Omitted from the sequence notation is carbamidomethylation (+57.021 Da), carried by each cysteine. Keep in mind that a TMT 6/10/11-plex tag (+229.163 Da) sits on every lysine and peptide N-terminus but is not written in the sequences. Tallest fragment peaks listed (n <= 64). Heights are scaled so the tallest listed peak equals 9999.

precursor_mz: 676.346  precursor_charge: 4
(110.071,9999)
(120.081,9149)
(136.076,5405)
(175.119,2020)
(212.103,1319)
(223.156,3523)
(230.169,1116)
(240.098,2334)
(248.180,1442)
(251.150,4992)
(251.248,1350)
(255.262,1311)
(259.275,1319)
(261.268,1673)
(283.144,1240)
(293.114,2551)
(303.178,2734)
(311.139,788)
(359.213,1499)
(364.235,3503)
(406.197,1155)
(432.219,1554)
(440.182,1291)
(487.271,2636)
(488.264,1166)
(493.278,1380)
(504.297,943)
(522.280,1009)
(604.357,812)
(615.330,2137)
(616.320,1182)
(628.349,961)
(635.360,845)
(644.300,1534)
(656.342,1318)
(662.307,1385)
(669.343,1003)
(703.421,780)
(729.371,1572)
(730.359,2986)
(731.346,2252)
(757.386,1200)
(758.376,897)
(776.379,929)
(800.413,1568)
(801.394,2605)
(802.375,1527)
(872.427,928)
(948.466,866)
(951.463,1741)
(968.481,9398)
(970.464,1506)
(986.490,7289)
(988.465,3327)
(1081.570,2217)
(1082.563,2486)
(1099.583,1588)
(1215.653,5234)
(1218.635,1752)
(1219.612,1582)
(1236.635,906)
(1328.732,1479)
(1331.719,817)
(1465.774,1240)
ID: EQQN(+0.98)AFYEILHLPNLTEEQR, moderate; else EQQ(+0.98)NAFYEILHLPNLTEEQR, very low
The fragments leave the site open.
Protein match: Immunoglobulin G-binding protein A (spa, P38507)
Species: Staphylococcus aureus
Peaks accounted for, assuming the first: 110.07 [immonium H]; 120.08 [immonium F]; 136.08 [immonium Y]; 175.12 [y1+]; 212.10 [internal-PN]; 223.16 [internal-LH-CO]; 230.17 [tag ion]; 251.15 [internal-LH]; 283.14 [internal-FY-CO]; 293.11 [internal-YE]; 303.18 [y2+]; 311.14 [internal-FY]; 359.21 [b1+]; 364.24 [internal-ILH]; 406.20 [internal-YEI]; 432.22 [y3+]; 440.18 [internal-FYE]; 487.27 [b2+]; 493.28 [internal-EILH]; 615.33 [b3+]; 644.30 [y5-H2O+]; 662.31 [y5+]; 730.36 [b4+]; 757.39 [y6-H2O+]; 758.38 [y6-NH3+]; 801.39 [b5+]; 948.47 [b6+]; 968.48 [y8-H2O+]; 986.49 [y8+]; 1081.57 [y9-H2O+]; 1099.58 [y9+]; 1218.64 [y10-H2O+]; 1219.61 [y10-NH3+]; 1236.64 [y10+]; 1331.72 [y11-H2O+]

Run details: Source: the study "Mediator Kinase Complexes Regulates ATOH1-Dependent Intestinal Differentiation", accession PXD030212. Sample: Mus musculus. Organoids lysed in NTEN buffer with protease/phosphatase inhibitors; immunoprecipitation with MED1, MED12, ARID1A or IgG on Protein A/G Dynabeads; TMT isobaric labelling; MS2 acquisition on Orbitrap Exploris 480. Sample details: material: small intestinal organoids. Protein digestion was performed with trypsin. The peptides were measured on Orbitrap Exploris 480.